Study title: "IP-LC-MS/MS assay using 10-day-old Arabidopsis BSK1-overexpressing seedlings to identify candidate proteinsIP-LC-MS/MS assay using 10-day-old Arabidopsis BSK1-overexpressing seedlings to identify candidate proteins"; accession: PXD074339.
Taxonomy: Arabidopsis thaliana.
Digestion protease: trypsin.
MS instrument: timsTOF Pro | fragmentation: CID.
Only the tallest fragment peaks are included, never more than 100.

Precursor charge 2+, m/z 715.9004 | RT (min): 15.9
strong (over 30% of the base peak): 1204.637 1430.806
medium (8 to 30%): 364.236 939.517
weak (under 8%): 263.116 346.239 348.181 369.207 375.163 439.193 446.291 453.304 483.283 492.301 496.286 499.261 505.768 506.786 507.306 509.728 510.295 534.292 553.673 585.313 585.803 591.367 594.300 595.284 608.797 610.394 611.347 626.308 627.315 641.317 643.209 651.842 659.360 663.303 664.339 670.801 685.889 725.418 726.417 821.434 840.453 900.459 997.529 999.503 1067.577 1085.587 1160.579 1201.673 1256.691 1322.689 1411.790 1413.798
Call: LIHQVDDKIHGR (99%)
Modified residues: none
Elemental formula: C62H103N21O18
Theoretical neutral mass: 1429.7790 Da
Precursor mass error: +5.1 ppm
Explained intensity: 68%
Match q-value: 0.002
Measured neutral mass: 1429.786 Da
Marked peaks: 364.24 b3+ | 369.21 y3+ | 492.30 b4+ | 534.29 y9++ | 591.37 b5+ | 594.30 y10-NH3++ | 610.39 y5+ | 659.36 y11++ | 725.42 y6+ | 821.43 b7+ | 840.45 y7+ | 939.52 y8+ | 1067.58 y9+ | 1204.64 y10+ | 1256.69 b11+ | 1430.81 precursor+